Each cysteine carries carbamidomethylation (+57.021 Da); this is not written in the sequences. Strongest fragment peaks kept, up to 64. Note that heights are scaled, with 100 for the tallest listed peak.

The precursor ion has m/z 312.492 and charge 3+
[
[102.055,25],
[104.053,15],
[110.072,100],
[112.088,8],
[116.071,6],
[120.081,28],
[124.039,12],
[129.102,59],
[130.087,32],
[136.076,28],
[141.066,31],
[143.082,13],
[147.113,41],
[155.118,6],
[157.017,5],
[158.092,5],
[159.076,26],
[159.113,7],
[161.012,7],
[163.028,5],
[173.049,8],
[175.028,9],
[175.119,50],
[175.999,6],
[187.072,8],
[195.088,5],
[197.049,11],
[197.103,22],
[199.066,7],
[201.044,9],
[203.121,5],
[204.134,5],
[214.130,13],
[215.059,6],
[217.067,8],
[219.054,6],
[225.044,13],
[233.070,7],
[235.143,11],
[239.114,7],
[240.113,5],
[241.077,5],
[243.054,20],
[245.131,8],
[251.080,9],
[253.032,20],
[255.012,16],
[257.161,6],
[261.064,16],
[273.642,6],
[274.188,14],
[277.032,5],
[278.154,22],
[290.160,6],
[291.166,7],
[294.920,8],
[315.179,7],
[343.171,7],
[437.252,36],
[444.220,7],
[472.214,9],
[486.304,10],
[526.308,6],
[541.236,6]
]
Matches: {"GREESVMK": "99%"}
Modified residues: none
Formula: C37H66N12O14S
Monoisotopic mass: 934.4542 Da
Share of listed intensity explained: 29%
Observed mass: 934.454 Da
Termini: one end was not made by the enzyme
Residues whose order the peaks leave open: G1-R2, S5-V6
Interpreted peaks: y1-H2O 129.102 | y1 147.113 | y1-NH3 130.087 | Imm-E 102.055 | y2 278.154 | b2-NH3 197.103 | Imm-M 104.053 | b2 214.130 | b4 472.214 | Imm-R-NH3 112.088 | a3 315.179 | b3 343.171 | a4 444.220 | b5-H2O 541.236

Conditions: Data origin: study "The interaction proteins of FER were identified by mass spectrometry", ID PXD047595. Origin (species): Arabidopsis thaliana. Proteins were digested with trypsin. Acquisition details: instrument Q Exactive Plus, fragmentation HCD.